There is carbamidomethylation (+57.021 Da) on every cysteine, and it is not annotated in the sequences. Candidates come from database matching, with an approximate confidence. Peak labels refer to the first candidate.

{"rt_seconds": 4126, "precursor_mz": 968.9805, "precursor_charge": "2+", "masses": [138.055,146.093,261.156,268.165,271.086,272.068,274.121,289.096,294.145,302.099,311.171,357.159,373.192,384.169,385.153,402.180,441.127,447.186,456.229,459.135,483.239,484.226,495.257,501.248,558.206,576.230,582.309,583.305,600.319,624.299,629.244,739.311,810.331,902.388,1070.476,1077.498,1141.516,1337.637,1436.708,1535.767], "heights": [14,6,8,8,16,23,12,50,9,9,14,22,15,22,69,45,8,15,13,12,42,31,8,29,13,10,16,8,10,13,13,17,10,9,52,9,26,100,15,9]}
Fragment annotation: 261.16 = y2 +NK; 495.26 = y4 +YA; 624.30 = y5 +E; 902.39 = y7 +YD; 1070.48 = y9 +PA; 1141.52 = y10 +A; 1337.64 = y12 +PV; 1436.71 = y13 +V; 1535.77 = y14 +V; 289.10 = b2 +QC; 402.18 = b3 +I; 501.25 = b4 +V; 600.32 = b5 +V; 271.09 = b2-H2O; 272.07 = b2-NH3; 384.17 = b3-H2O; 385.15 = b3-NH3; 483.24 = b4-H2O; 484.23 = b4-NH3; 582.31 = b5-H2O; 268.17 = PVA internal; 274.12 = CI internal; 373.19 = CIV internal; 447.19 = PAYD internal; 576.23 = PAYDE internal
Top hit: QCIVVPVAPAYDEYANK
Probability correct: 0.99
Close rivals: none
Elemental formula: C87H133N21O27S; Monoisotopic mass: 1935.9400 Da; Precursor error: +3.3 ppm; Matched intensity: 79%; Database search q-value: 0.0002; Species: Dreissena polymorpha; Neutral mass: 1935.946 Da

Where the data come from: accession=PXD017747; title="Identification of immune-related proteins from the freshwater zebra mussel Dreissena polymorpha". Sample organism: Dreissena polymorpha. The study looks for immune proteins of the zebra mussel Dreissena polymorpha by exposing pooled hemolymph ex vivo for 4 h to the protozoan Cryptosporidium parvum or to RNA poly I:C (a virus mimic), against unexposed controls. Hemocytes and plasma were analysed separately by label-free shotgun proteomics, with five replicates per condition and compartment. Proteolytic enzyme: trypsin. The instrument in this experiment was Q Exactive HF.